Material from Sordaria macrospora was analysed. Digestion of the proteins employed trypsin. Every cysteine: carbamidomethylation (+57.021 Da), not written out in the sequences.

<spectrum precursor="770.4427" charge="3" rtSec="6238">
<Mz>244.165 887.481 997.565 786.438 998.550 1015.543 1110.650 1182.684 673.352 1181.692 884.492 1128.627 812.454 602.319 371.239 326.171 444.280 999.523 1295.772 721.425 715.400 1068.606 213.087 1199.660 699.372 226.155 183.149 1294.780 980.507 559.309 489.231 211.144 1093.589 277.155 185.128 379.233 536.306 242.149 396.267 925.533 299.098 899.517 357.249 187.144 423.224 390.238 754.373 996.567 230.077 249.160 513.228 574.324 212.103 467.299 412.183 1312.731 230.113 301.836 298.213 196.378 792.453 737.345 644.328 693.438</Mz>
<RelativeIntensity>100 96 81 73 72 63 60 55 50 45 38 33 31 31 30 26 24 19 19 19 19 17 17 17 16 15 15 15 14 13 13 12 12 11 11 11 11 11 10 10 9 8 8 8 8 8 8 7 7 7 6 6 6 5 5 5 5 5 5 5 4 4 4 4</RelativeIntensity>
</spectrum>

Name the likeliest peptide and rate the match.
GKPLPDIYLIALQTINDSLPK
P(correct): 99%

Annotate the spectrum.
183.149,int. PL-CO
185.128,int. IA
211.144,int. PL
212.103,int. QT-H2O
213.087,int. PD
226.155,y2-H2O
230.077,int. ND
230.113,int. QT
242.149,int. LQ
244.165,y2
249.160,int. IY-CO
277.155,int. IY
298.213,int. LIA
326.171,int. LPD
357.249,y3
379.233,b4-NH3
390.238,int. IYL
423.224,int. PLPD
444.280,y4
489.231,int. PDIY
536.306,int. PLPDI
559.309,y5
602.319,int. PDIYL
673.352,y6
699.372,int. PLPDIY
715.400,int. PDIYLI
721.425,b7
786.438,y7
884.492,b8
887.481,y8
997.565,b9
1015.543,y9
1110.650,b10
1128.627,y10
1181.692,b11
1199.660,y11
1294.780,b12
1295.772,b12 M+1
1312.731,y12

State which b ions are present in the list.
b7, b8, b9, b10, b11 and b12.

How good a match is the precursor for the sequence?
theoretical_mz=770.4420; error=+0.9 ppm.